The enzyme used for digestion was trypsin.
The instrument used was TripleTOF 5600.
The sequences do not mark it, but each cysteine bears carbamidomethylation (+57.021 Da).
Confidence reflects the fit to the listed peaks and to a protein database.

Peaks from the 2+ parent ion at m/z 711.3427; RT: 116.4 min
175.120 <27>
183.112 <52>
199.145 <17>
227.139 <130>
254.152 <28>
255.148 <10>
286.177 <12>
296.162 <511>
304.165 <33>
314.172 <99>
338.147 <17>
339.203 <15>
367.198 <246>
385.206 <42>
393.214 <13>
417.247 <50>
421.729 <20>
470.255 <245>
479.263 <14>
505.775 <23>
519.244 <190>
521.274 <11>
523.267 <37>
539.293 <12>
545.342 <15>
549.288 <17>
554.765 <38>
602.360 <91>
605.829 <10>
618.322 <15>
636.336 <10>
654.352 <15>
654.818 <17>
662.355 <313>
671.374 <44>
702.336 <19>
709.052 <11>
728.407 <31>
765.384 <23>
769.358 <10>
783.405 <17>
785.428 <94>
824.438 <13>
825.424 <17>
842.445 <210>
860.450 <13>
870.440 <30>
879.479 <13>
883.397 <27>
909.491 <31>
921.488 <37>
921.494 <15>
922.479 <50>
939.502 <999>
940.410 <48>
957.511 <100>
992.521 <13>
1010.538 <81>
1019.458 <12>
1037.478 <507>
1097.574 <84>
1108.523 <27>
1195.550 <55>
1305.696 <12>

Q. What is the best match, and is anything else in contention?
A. [+42.0106]-ALSAPGGGS[+79.9663]GKIER, 99%

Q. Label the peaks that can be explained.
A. 175.120: y1, 199.145: a2, 227.139: b2, 286.177: a3, 296.162: b3-H2O, 304.165: y2, 314.172: b3, 367.198: b4-H2O, 385.206: b4, 393.214: y8-H3PO4++, 417.247: y3, 421.729: y9-H3PO4++, 470.255: y10-H3PO4++, 505.775: y11-H3PO4++, 519.244: y10++, 521.274: b6-H2O, 545.342: y4, 549.288: y12-H3PO4++, 554.765: y11++, 602.360: y5, 605.829: y13-H3PO4++, 654.818: y13++, 662.355: parent-H3PO4++, 671.374: y6-H3PO4, 702.336: parent-H2O++, 728.407: y7-H3PO4, 769.358: y6, 785.428: y8-H3PO4, 842.445: y9-H3PO4, 883.397: y8, 939.502: y10-H3PO4, 940.410: y9, 1010.538: y11-H3PO4, 1019.458: y10-H2O, 1037.478: y10, 1097.574: y12-H3PO4, 1108.523: y11, 1195.550: y12

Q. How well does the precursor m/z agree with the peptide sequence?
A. The m/z calculates to 711.3429, so the error is -0.2 ppm.

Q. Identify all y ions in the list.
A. y1, y2, y3, y4, y5, y6, y8, y9, y10, y11, y12 and y13.

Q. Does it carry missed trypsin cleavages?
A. Cleavage was missed after K11, for a total of 1.